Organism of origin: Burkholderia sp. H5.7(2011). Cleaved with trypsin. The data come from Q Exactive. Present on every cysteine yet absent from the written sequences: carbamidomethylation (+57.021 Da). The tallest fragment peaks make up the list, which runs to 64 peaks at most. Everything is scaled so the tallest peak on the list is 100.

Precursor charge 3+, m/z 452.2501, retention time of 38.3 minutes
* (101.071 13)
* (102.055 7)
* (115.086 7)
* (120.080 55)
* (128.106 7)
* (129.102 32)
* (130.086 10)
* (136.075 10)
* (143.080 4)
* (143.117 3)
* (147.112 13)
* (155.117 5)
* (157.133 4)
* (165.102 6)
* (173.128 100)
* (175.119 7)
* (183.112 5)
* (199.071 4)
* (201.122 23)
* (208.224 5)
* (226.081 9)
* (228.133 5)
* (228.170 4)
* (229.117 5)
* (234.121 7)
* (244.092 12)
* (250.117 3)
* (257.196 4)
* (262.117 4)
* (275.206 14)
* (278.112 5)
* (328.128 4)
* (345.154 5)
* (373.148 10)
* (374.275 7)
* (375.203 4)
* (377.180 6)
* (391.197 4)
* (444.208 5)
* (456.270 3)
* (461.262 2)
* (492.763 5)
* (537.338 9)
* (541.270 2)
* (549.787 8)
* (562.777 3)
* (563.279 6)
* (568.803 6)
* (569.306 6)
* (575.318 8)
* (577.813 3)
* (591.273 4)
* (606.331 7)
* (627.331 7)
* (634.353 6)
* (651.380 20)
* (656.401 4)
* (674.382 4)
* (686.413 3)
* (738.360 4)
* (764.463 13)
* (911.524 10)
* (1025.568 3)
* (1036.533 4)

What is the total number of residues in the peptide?
Residue count: 11.

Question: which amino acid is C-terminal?
The residue is lysine (K).

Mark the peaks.
147.11 y1 +K, 275.21 y2 +K, 374.28 y3 +V, 537.34 y4 +Y, 651.38 y5 +N, 764.46 y6 +L, 911.52 y7 +F, 456.27 y7++, 1025.57 y8 +N, 577.81 y9++ +E, 201.12 b2 +TV, 444.21 b4 +EN, 591.27 b5 +F, 129.10 y1-H2O, 130.09 y1-NH3, 257.20 y2-H2O, 634.35 y5-NH3, 568.80 y9-H2O++, 183.11 b2-H2O, 173.13 a2, 563.28 a5, 226.08 internal-EN-H2O, 228.13 internal-LN, 228.17 internal-VK, 229.12 internal-VE, 234.12 internal-NF-CO, 244.09 internal-EN, 250.12 internal-NY-CO, 262.12 internal-NF, 278.11 internal-NY, 375.20 internal-NFL, 377.18 internal-NYV, 391.20 internal-LNY, 102.06 imm. E, 120.08 imm. F, 136.08 imm. Y, 569.31 y9-H2O++ isotope

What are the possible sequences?
TVENFLNYVKK
Confidence: confident
Not ruled out: none close

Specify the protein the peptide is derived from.
Peptidyl-prolyl cis-trans isomerase (C5615_29465, A0A2S8IFN3, Burkholderia cepacia), residues 23 to 33; it is shared, with other genes numbering 4.

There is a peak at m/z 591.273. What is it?
It is b5 at m/z 591.273: the first 5 residues (TVENF), charge 1+.

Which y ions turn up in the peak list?
y1, y2, y3, y4, y5, y6, y7, y8 and y9.